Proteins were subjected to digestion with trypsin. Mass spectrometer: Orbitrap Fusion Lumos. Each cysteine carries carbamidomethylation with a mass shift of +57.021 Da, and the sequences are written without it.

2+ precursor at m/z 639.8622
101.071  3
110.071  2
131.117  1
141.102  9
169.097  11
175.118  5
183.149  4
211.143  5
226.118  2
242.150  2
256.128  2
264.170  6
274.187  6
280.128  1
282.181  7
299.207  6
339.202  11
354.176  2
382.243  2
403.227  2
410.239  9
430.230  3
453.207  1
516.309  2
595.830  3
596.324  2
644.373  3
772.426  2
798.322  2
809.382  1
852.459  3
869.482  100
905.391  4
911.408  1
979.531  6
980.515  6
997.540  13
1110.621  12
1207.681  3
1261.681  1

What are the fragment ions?
175.118 -> y1 +R; 274.187 -> y2 +V; 403.227 -> y3 +E; 516.309 -> y4 +I; 644.373 -> y5 +Q; 772.426 -> y6 +Q; 869.482 -> y7 +P; 997.540 -> y8 +Q; 1110.621 -> y9 +L; 1207.681 -> y10 +P; 169.097 -> b2 +AP; 282.181 -> b3 +L; 410.239 -> b4 +Q; 852.459 -> y7-NH3; 979.531 -> y8-H2O; 980.515 -> y8-NH3; 595.830 -> y10-NH3 2+; 264.170 -> b3-H2O; 141.102 -> a2; 382.243 -> a4; 183.149 -> internal PL-CO; 211.143 -> internal PL; 226.118 -> internal QP; 242.150 -> internal LQ; 339.202 -> internal PLQ; 354.176 -> internal QPQ; 101.071 -> immonium Q

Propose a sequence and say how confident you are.
APLQPQQIEVR
Probability: 99%
Lower-ranked matches: -

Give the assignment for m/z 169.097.
The identity of the m/z 169.097 peak is b2: the first 2 residues (AP), charge 1+.